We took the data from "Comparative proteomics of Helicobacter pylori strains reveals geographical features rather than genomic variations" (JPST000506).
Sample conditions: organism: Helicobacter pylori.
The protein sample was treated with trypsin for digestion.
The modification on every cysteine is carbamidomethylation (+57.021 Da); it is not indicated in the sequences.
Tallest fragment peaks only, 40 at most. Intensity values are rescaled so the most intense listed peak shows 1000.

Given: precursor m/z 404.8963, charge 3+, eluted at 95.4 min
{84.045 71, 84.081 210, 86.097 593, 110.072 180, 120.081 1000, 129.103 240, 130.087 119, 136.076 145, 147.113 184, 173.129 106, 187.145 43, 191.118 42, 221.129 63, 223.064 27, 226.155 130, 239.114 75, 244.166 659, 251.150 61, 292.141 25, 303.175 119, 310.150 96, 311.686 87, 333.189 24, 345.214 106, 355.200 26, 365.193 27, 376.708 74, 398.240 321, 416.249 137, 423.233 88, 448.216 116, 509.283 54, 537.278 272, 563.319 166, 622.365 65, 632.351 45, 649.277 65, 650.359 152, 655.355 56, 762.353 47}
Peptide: ATHLNLFATPK, 99%
Bonds covered: 8 of 10; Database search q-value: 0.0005; Stretches of unproven order: A1-H3
Labelled peaks: 84.081: imm(K-NH3), 86.097: imm(L/I), 110.072: imm(H), 120.081: imm(F), 129.103: y1-H2O, 130.087: y1-NH3, 147.113: y1, 226.155: y2-H2O, 239.114: TH internal, 244.166: y2, 251.150: HL internal, 292.141: b3-H2O, 310.150: b3, 345.214: y3, 365.193: HLN internal, 398.240: y4-H2O, 416.249: y4, 423.233: b4, 509.283: a5, 537.278: b5, 563.319: y5, 622.365: a6, 632.351: b6-H2O, 650.359: b6